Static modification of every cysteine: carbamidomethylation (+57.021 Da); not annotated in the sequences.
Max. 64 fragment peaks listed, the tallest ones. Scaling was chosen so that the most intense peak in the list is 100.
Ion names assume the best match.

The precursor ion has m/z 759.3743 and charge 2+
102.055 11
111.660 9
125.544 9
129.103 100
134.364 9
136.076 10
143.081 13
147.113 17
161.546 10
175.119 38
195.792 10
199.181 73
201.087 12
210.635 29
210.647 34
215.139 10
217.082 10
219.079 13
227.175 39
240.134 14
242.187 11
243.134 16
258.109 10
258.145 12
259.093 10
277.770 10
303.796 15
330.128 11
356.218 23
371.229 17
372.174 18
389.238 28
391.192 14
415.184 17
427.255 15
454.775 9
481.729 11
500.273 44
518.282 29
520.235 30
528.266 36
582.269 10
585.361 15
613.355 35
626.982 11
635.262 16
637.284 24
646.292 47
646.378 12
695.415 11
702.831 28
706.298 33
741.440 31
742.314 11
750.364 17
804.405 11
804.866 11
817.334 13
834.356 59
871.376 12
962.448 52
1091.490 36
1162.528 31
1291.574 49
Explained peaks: 175.119 = y1 +R | 391.192 = y3 +SE | 520.235 = y4 +E | 635.262 = y5 +D | 706.298 = y6 +A | 834.356 = y7 +Q | 962.448 = y8 +K | 481.729 = y8++ | 1091.490 = y9 +E | 1162.528 = y10 +A | 1291.574 = y11 +E | 646.292 = y11++ | 702.831 = y12++ +I | 227.175 = b2 +LI | 356.218 = b3 +E | 427.255 = b4 +A | 817.334 = y7-NH3 | 637.284 = y11-H2O++ | 199.181 = a2 | 750.364 = precursor-H2O++ | 201.087 = internal-EA | 215.139 = internal-IE-CO | 217.082 = internal-ES | 240.134 = internal-EK-H2O | 243.134 = internal-IE | 258.145 = internal-EK | 330.128 = internal-EAE | 102.055 = imm. E
Assignment: LIEAEKQADESER
Probability correct: 99%
Modifications: none | Molecular formula: C62H104N18O26 | Calculated mass: 1516.7369 Da | Precursor mass error: -1.9 ppm | Share of listed intensity explained: 52% | Measured neutral mass: 1516.734 Da | Residues whose order the peaks leave open: S11-E12

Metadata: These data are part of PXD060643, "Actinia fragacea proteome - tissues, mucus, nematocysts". This one is from Actinia fragacea. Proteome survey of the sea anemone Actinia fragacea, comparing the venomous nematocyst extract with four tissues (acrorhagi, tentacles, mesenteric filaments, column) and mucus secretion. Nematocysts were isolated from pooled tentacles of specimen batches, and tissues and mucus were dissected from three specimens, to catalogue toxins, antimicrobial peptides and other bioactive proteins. Sample details: extract: SDT buffer protein extract, trypsin digest. The protein sample was treated with trypsin for digestion. Spectra were recorded on Q Exactive HF using HCD fragmentation.